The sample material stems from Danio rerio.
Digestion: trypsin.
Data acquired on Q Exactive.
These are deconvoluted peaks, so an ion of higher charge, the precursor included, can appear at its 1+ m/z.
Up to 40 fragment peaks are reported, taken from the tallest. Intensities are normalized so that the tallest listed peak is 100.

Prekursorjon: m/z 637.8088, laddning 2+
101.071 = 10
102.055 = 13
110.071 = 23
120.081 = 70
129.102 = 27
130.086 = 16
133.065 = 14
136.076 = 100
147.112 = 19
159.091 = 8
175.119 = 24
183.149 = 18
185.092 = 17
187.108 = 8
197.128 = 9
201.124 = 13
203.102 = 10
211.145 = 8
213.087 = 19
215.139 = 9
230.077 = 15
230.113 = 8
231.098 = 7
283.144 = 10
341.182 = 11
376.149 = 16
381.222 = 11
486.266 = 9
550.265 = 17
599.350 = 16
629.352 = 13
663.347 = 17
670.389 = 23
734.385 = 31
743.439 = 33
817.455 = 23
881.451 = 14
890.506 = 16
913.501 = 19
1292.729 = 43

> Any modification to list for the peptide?
Yes, report oxidation on M8.

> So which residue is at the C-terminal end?
Arginine (R)

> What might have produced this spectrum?
ETYFAILM[+15.9949]DR
Estimated confidence: secure, 99%

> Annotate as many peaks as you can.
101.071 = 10 n/a
102.055 = 13 a1
110.071 = 23 n/a
120.081 = 70 imm(F)
129.102 = 27 n/a
130.086 = 16 n/a
133.065 = 14 n/a
136.076 = 100 imm(Y)
147.112 = 19 n/a
159.091 = 8 n/a
175.119 = 24 y1
183.149 = 18 n/a
185.092 = 17 n/a
187.108 = 8 n/a
197.128 = 9 n/a
201.124 = 13 n/a
203.102 = 10 a2
211.145 = 8 n/a
213.087 = 19 b2-H2O
215.139 = 9 n/a
230.077 = 15 n/a
230.113 = 8 n/a
231.098 = 7 b2
283.144 = 10 n/a
341.182 = 11 n/a
376.149 = 16 b3-H2O
381.222 = 11 n/a
486.266 = 9 y4-CH4SO
550.265 = 17 y4
599.350 = 16 y5-CH4SO
629.352 = 13 n/a
663.347 = 17 y5
670.389 = 23 y6-CH4SO
734.385 = 31 y6
743.439 = 33 n/a
817.455 = 23 y7-CH4SO
881.451 = 14 y7
890.506 = 16 n/a
913.501 = 19 n/a
1292.729 = 43 n/a

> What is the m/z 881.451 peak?
The peak at m/z 881.451 is y7: the last 7 residues (FAILMDR), charge 1+.

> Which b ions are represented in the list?
b2.

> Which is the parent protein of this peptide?
Succinate--CoA ligase [GDP-forming] subunit beta, mitochondrial (suclg2, F1R7X5), residues 151 to 160.